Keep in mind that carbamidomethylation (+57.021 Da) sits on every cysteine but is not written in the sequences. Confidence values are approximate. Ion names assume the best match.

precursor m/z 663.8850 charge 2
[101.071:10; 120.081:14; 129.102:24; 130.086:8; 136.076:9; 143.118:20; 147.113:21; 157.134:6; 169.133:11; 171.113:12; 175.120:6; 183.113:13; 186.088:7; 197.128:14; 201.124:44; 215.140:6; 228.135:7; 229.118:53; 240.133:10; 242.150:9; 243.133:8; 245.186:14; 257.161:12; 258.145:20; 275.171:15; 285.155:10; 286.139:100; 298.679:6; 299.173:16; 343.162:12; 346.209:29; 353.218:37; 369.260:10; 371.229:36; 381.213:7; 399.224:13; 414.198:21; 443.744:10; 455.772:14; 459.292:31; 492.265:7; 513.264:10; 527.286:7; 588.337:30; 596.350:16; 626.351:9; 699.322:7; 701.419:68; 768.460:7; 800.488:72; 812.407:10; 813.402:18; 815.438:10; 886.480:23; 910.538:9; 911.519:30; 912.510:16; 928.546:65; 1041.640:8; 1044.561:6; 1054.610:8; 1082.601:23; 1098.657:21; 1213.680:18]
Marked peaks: 147.11 is y1, 275.17 is y2, 346.21 is y3, 588.34 is y5, 701.42 is y6, 800.49 is y7, 928.55 is y8, 1041.64 is y9, 1098.66 is y10, 1213.68 is y11, 229.12 is b2, 286.14 is b3, 399.22 is b4, 527.29 is b5, 626.35 is b6, 129.10 is y1-H2O, 130.09 is y1-NH3, 257.16 is y2-H2O, 910.54 is y8-H2O, 911.52 is y8-NH3, 455.77 is y8-H2O(2+), 381.21 is b4-H2O, 201.12 is a2, 258.15 is a3, 371.23 is a4, 143.12 is int(GL-CO), 171.11 is int(GL), 215.14 is int(E(+14.02)V-CO), 228.14 is int(QV), 242.15 is int(LQ), 243.13 is int(E(+14.02)V), 299.17 is int(GLQ), 414.20 is int(DGLQ), 101.07 is immonium Q
Plausible peptides:
1) LDGLQVLE(+14.02)VAQK	weak

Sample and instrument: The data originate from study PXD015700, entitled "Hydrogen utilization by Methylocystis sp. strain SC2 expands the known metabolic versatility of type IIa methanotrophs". The sample was sourced from Methylocystis hydrogenophila. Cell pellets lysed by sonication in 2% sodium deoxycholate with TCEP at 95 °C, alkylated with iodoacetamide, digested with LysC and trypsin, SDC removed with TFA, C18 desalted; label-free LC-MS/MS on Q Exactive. enzyme=trypsin. MS instrument: Q Exactive.